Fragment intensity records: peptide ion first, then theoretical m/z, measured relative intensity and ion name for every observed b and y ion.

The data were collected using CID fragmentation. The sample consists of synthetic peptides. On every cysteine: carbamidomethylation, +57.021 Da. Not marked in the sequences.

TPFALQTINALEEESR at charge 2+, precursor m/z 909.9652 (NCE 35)
262.1510 -> I=4.1 y2
346.1761 -> I=6.6 b3
391.1936 -> I=12.1 y3
417.2133 -> I=17.5 b4
474.2251 -> I=0.9 y8^2+
520.2361 -> I=23.6 y4
530.2973 -> I=21.8 b5
581.2910 -> I=1.7 y10^2+
645.3203 -> I=1.2 y11^2+
649.2787 -> I=42.6 y5
658.3559 -> I=25.8 b6
737.3808 -> I=2.2 y13^2+
759.4036 -> I=14.0 b7
762.3629 -> I=35.3 y6
810.9150 -> I=11.2 y14^2+
833.4000 -> I=35.4 y7
872.4876 -> I=19.8 b8
947.4429 -> I=98.8 y8
986.5306 -> I=8.8 b9
1057.5676 -> I=15.1 b10
1060.5270 -> I=52.5 y9
1161.5746 -> I=100.0 y10
1170.6517 -> I=13.2 b11
1289.6332 -> I=75.4 y11
1299.6943 -> I=11.5 b12
1402.7173 -> I=35.7 y12
1428.7369 -> I=7.4 b13
1473.7544 -> I=18.5 y13
1557.7795 -> I=7.2 b14
1620.8228 -> I=5.8 y14
1644.8115 -> I=2.3 b15

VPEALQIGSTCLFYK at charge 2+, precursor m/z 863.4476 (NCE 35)
310.1761 -> I=6.4 y2
326.1711 -> I=3.1 b3
397.2082 -> I=6.0 b4
457.2445 -> I=9.4 y3
488.2339 -> I=0.4 y8^2+
510.2922 -> I=11.2 b5
544.7759 -> I=0.7 y9^2+
570.3286 -> I=3.9 y4
608.8052 -> I=0.6 y10^2+
638.3508 -> I=25.5 b6
665.3472 -> I=1.6 y11^2+
700.8658 -> I=0.9 y12^2+
730.3593 -> I=7.5 y5
751.4349 -> I=49.8 b7
765.3871 -> I=2.1 y13^2+
808.4564 -> I=9.0 b8
813.9135 -> I=37.9 y14^2+
831.4069 -> I=13.7 y6
895.4883 -> I=3.7 b9
918.4390 -> I=22.5 y7
975.4604 -> I=100.0 y8
996.5360 -> I=2.9 b10
1088.5444 -> I=46.1 y9
1156.5667 -> I=2.4 b11
1216.6030 -> I=32.0 y10
1269.6508 -> I=7.1 b12
1329.6871 -> I=12.8 y11
1400.7242 -> I=10.7 y12
1416.7191 -> I=7.3 b13
1529.7668 -> I=4.3 y13
1579.7825 -> I=3.3 b14

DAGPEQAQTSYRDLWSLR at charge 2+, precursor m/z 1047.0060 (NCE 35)
341.1456 -> I=0.8 b4
375.2350 -> I=4.8 y3
470.1881 -> I=1.5 b5
561.3143 -> I=6.2 y4
598.2467 -> I=1.3 b6
598.3146 -> I=1.3 y9^2+
648.8384 -> I=1.0 y10^2+
669.2839 -> I=3.9 b7
674.3984 -> I=100.0 y5
710.3104 -> I=1.0 b13^2+
712.8677 -> I=2.8 y11^2+
748.3862 -> I=4.4 y12^2+
766.8524 -> I=2.4 b14^2+
789.4254 -> I=15.2 y6
797.3424 -> I=2.8 b8
812.4155 -> I=54.2 y13^2+
859.8921 -> I=2.0 b15^2+
876.9368 -> I=2.3 y14^2+
898.3901 -> I=3.4 b9
903.4081 -> I=1.5 b16^2+
925.4632 -> I=4.8 y15^2+
945.5265 -> I=6.9 y7
985.4221 -> I=3.1 b10
1108.5898 -> I=2.4 y8
1148.4855 -> I=1.1 b11
1195.6218 -> I=1.7 y9
1296.6696 -> I=2.4 y10
1304.5865 -> I=23.5 b12
1419.6135 -> I=62.6 b13
1424.7281 -> I=1.0 y11
1495.7653 -> I=1.3 y12
1532.6976 -> I=5.6 b14
1623.8237 -> I=0.9 y13
1718.7769 -> I=3.7 b15
1752.8663 -> I=0.3 y14
1805.8090 -> I=3.5 b16
1918.8929 -> I=8.4 b17

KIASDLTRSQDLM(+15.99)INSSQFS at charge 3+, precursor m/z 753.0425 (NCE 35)
242.1863 -> I=3.8 b2
253.1183 -> I=4.9 y2
258.1448 -> I=0.4 b5^2+
313.2234 -> I=2.3 b3
365.2107 -> I=1.2 b7^2+
381.1768 -> I=3.5 y3
443.2613 -> I=2.0 b8^2+
468.2089 -> I=0.5 y4
515.2824 -> I=2.7 b5
550.8066 -> I=7.2 b10^2+
555.2409 -> I=3.6 y5
608.3200 -> I=9.6 b11^2+
628.3665 -> I=8.0 b6
664.8621 -> I=25.0 b12^2+
669.2839 -> I=16.0 y6
729.4141 -> I=10.4 b7
738.3798 -> I=9.7 b13^2+
782.3679 -> I=4.8 y7
794.9218 -> I=10.6 b14^2+
815.3805 -> I=3.3 y14^2+
851.9432 -> I=7.4 b15^2+
885.5153 -> I=0.5 b8
895.4593 -> I=17.4 b16^2+
929.4033 -> I=7.0 y8
929.4360 -> I=7.0 y16^2+
938.9753 -> I=15.6 b17^2+
972.5472 -> I=3.8 b9
972.9520 -> I=3.8 y17^2+
1003.0046 -> I=100.0 b18^2+
1008.4706 -> I=6.8 y18^2+
1042.4874 -> I=7.8 y9
1065.0126 -> I=10.3 y19^2+
1076.5388 -> I=7.5 b19^2+
1100.6058 -> I=1.9 b10
1157.5143 -> I=2.8 y10
1215.6328 -> I=5.7 b11
1285.5729 -> I=1.2 y11
1372.6050 -> I=0.5 y12

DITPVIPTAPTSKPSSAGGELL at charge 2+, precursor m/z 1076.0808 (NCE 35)
330.1660 -> I=1.2 b3
374.2286 -> I=1.2 y3
427.2187 -> I=0.7 b4
431.2500 -> I=1.4 y4
488.2715 -> I=1.1 y5
523.2798 -> I=1.6 y11^2+
526.2871 -> I=6.8 b5
559.3086 -> I=2.0 y6
622.3301 -> I=3.3 y13^2+
639.3712 -> I=23.9 b6
646.3406 -> I=1.7 y7
661.3718 -> I=2.3 b13^2+
708.3724 -> I=1.5 y15^2+
733.3727 -> I=1.3 y8
736.4240 -> I=2.4 b7
753.4141 -> I=3.4 b15^2+
756.8989 -> I=11.3 y16^2+
813.4409 -> I=18.7 y17^2+
830.4254 -> I=8.8 y9
832.4487 -> I=8.6 b17^2+
837.4716 -> I=2.8 b8
860.9594 -> I=3.7 b18^2+
862.9751 -> I=2.9 y18^2+
889.4702 -> I=22.5 b19^2+
908.5088 -> I=12.7 b9
911.5015 -> I=25.5 y19^2+
953.9915 -> I=27.7 b20^2+
958.5204 -> I=6.1 y10
962.0253 -> I=18.5 y20^2+
1005.5615 -> I=4.7 b10
1010.5335 -> I=100.0 b21^2+
1018.5673 -> I=64.9 y21^2+
1045.5524 -> I=8.7 y11
1106.6093 -> I=2.1 b11
1146.6001 -> I=0.4 y12
1193.6412 -> I=2.8 b12
1243.6528 -> I=27.0 y13
1314.6899 -> I=6.0 y14
1321.7362 -> I=5.1 b13
1415.7377 -> I=2.2 y15
1418.7889 -> I=1.4 b14
1505.8210 -> I=2.3 b15
1512.7904 -> I=89.5 y16
1592.8530 -> I=2.3 b16
1625.8745 -> I=4.0 y17
1663.8901 -> I=2.4 b17
1720.9116 -> I=0.7 b18
1724.9429 -> I=0.7 y18
1777.9331 -> I=1.4 b19
1821.9956 -> I=1.8 y19
1906.9757 -> I=0.5 b20
1923.0433 -> I=0.1 y20

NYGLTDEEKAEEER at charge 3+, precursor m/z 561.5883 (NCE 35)
175.1190 -> I=0.7 y1
217.1057 -> I=0.2 y3^2+
278.1135 -> I=18.3 b2
281.6270 -> I=0.3 y4^2+
304.1616 -> I=5.0 y2
317.1456 -> I=0.7 y5^2+
335.1350 -> I=6.1 b3
381.1931 -> I=1.5 y6^2+
433.2041 -> I=2.9 y3
448.2191 -> I=4.9 b4
510.2356 -> I=2.3 y8^2+
525.7405 -> I=0.9 b9^2+
549.2667 -> I=0.5 b5
562.2467 -> I=0.1 y4
567.7491 -> I=2.2 y9^2+
618.2729 -> I=22.9 y10^2+
625.7804 -> I=0.9 b11^2+
633.2839 -> I=3.4 y5
664.2937 -> I=1.1 b6
674.8150 -> I=9.2 y11^2+
690.3017 -> I=2.0 b12^2+
703.3257 -> I=100.0 y12^2+
754.8230 -> I=0.3 b13^2+
761.3788 -> I=0.6 y6
784.8574 -> I=7.4 y13^2+
793.3363 -> I=0.6 b7
890.4214 -> I=0.3 y7
922.3788 -> I=0.5 b8
1019.4640 -> I=0.2 y8
1050.4739 -> I=0.1 b9
1121.5110 -> I=0.1 b10
1134.4910 -> I=0.1 y9
1235.5386 -> I=0.1 y10
1250.5536 -> I=0.1 b11
1405.6442 -> I=0.1 y12